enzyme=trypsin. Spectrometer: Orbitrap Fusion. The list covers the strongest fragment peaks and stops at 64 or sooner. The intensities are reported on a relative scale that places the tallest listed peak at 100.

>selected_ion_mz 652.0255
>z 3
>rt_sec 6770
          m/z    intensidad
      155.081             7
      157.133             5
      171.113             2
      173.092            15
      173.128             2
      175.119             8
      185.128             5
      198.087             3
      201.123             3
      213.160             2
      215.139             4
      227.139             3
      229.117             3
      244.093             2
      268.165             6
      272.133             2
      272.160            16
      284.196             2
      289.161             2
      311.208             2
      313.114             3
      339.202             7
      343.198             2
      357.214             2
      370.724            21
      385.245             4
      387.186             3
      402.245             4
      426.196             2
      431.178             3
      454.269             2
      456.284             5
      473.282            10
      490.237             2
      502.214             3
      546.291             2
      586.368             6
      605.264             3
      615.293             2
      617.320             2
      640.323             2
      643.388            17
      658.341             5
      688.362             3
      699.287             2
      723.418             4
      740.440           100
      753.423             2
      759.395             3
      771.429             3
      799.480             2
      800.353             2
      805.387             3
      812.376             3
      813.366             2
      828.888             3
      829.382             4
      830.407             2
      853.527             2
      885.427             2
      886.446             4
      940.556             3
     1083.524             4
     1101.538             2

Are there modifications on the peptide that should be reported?
No modification to report.

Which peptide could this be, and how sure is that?
TAVLASDLDQSIPGLAINR
Probability: 0.99
Lower-ranked matches: none

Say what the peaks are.
155.081 b_2-H2O | 157.133 internal LA-CO | 171.113 internal AV | 173.092 b_2 | 173.128 internal SI-CO | 175.119 y_1 | 185.128 internal LA | 201.123 internal SI | 213.160 internal VL | 229.117 internal DL | 244.093 internal DQ | 268.165 internal IPG | 272.133 y_2-NH3 | 272.160 b_3 | 284.196 internal AVL | 289.161 y_2 | 339.202 internal PGLA | 370.724 y_7^2 | 385.245 b_4 | 387.186 internal LASD | 402.245 y_3 | 431.178 internal SDLD | 456.284 b_5 | 473.282 y_4 | 586.368 y_5 | 643.388 y_6 | 658.341 b_7 | 723.418 y_7-NH3 | 740.440 y_7 | 771.429 b_8 | 853.527 y_8 | 886.446 b_9 | 940.556 y_9 | 1083.524 b_11-H2O | 1101.538 b_11

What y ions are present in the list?
y1, y2, y3, y4, y5, y6, y7, y8 and y9.